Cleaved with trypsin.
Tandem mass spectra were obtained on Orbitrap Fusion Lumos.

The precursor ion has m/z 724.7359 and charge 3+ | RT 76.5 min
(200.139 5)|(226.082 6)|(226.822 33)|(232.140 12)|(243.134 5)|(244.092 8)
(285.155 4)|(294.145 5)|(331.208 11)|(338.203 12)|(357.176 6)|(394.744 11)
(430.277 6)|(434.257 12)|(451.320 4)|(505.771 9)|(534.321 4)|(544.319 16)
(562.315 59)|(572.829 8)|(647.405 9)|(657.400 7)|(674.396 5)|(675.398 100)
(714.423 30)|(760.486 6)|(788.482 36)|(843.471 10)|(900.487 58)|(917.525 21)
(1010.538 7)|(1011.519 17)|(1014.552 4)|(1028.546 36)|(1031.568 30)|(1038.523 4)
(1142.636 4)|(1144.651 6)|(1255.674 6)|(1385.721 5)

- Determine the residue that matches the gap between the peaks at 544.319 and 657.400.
  Between the peaks lies a gap of 113.081, matching leucine or isoleucine (L/I), for which the residue mass is 113.084.

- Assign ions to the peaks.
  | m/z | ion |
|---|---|
| 226.082 | int EN-H2O |
| 232.140 | y2 |
| 243.134 | int IE |
| 244.092 | int EN |
| 285.155 | int GIN |
| 331.208 | y3 |
| 357.176 | int IEN |
| 430.277 | y4 |
| 434.257 | b1 |
| 505.771 | y10-H2O++ |
| 534.321 | a2 |
| 544.319 | y5 |
| 562.315 | b2 |
| 647.405 | a3 |
| 657.400 | y6 |
| 675.398 | b3 |
| 714.423 | y7 |
| 760.486 | a4 |
| 788.482 | b4 |
| 843.471 | y8 |
| 900.487 | y9 |
| 917.525 | b5 |
| 1010.538 | y10-H2O |
| 1011.519 | y10-NH3 |
| 1028.546 | y10 |
| 1031.568 | b6 |
| 1144.651 | b7 |
| 1255.674 | y12 |

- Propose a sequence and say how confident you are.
  (+304.21)-EQLIENIQGEGINVVGR
Assignment confidence: almost certain, 99%

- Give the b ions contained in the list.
  b1, b2, b3, b4, b5, b6 and b7.

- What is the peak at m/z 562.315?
  The m/z 562.315 peak is b2, meaning the first 2 residues (EQ), charge 1+.

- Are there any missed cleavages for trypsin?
  It has none.

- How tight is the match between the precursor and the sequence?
  The computed m/z is 724.7363; the error is therefore -0.6 ppm.